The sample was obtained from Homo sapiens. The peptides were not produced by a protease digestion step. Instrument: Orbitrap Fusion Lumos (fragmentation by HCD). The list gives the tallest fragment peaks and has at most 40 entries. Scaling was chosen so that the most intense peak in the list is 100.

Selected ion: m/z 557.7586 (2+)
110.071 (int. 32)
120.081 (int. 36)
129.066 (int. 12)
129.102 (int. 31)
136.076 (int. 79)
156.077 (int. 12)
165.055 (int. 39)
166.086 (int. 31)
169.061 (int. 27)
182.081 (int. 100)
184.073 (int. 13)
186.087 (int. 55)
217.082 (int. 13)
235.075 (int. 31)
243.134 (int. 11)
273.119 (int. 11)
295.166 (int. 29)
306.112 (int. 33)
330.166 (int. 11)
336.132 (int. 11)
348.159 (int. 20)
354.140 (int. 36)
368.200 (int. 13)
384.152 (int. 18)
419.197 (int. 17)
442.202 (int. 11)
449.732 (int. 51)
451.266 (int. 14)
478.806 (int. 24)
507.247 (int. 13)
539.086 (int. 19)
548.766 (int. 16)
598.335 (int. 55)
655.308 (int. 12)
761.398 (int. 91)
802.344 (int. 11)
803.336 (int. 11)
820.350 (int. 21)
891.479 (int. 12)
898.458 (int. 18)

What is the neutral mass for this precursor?
1113.503 Da, obtained as 2 × (m/z − 1.00728).

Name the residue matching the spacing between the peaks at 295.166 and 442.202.
With a residue mass of 147.035, methionine (M) with oxidation matches the gap of 147.036.

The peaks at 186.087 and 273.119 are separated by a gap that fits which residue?
The residue matching the gap of 87.032 is serine (S), residue mass 87.032.

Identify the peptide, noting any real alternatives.
GQSEIASM(+15.99)LY
Probability: 99%
Competing matches: none

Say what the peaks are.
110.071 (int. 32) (?)
120.081 (int. 36) (?)
129.066 (int. 12) (?)
129.102 (int. 31) (?)
136.076 (int. 79) (Imm-Y)
156.077 (int. 12) (?)
165.055 (int. 39) (?)
166.086 (int. 31) (?)
169.061 (int. 27) (b2-NH3)
182.081 (int. 100) (y1)
184.073 (int. 13) (?)
186.087 (int. 55) (b2)
217.082 (int. 13) (?)
235.075 (int. 31) (?)
243.134 (int. 11) (?)
273.119 (int. 11) (b3)
295.166 (int. 29) (y2)
306.112 (int. 33) (internal-ASM(+15.99))
330.166 (int. 11) (internal-SEI)
336.132 (int. 11) (?)
348.159 (int. 20) (internal-SM(+15.99)L)
354.140 (int. 36) (?)
368.200 (int. 13) (?)
384.152 (int. 18) (b4-H2O)
419.197 (int. 17) (internal-IASM(+15.99))
442.202 (int. 11) (y3)
449.732 (int. 51) (?)
451.266 (int. 14) (?)
478.806 (int. 24) (?)
507.247 (int. 13) (?)
539.086 (int. 19) (?)
548.766 (int. 16) (?)
598.335 (int. 55) (?)
655.308 (int. 12) (b7-H2O)
761.398 (int. 91) (?)
802.344 (int. 11) (b8-H2O)
803.336 (int. 11) (?)
820.350 (int. 21) (b8)
891.479 (int. 12) (?)
898.458 (int. 18) (?)